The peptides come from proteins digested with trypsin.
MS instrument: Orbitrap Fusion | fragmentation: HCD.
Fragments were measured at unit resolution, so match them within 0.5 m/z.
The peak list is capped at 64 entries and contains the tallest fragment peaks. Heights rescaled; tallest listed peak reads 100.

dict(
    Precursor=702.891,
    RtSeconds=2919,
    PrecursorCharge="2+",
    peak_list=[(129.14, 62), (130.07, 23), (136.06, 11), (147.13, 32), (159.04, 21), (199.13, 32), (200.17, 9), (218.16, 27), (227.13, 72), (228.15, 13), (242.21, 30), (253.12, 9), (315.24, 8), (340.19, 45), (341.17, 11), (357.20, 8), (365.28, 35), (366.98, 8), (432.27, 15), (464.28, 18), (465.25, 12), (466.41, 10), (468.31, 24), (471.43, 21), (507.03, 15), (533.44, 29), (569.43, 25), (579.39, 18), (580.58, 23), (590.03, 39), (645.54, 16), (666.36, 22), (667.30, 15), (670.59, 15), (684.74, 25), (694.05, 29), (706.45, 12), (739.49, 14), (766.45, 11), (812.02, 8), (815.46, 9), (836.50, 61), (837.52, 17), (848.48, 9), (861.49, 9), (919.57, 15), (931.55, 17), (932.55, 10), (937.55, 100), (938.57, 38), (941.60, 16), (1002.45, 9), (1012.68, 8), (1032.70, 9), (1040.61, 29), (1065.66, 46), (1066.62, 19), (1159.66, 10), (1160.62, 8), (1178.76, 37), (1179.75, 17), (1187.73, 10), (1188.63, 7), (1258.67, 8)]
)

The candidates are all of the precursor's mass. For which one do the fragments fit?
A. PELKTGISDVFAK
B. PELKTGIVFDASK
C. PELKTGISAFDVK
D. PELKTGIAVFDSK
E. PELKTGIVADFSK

Option: A; peptide: PELKTGISDVFAK.

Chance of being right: 99%
Assignments: 147.13 -> y(1), 218.16 -> y(2), 365.28 -> y(3), 464.28 -> y(4), 579.39 -> y(5), 666.36 -> y(6), 836.50 -> y(8), 937.55 -> y(9), 1065.66 -> y(10), 533.44 -> y(10) 2+, 1178.76 -> y(11), 590.03 -> y(11) 2+, 227.13 -> b(2), 340.19 -> b(3), 468.31 -> b(4), 569.43 -> b(5), 739.49 -> b(7), 941.60 -> b(9), 471.43 -> b(9) 2+, 1040.61 -> b(10), 1187.73 -> b(11), 1258.67 -> b(12), 129.14 -> y(1)-H2O, 919.57 -> y(9)-H2O, 199.13 -> a(2), 1159.66 -> a(11), 694.05 -> precursor-H2O 2+, 837.52 -> y(8) M+1, 938.57 -> y(9) M+1, 1066.62 -> y(10) M+1, 1179.75 -> y(11) M+1, 1188.63 -> b(11) M+1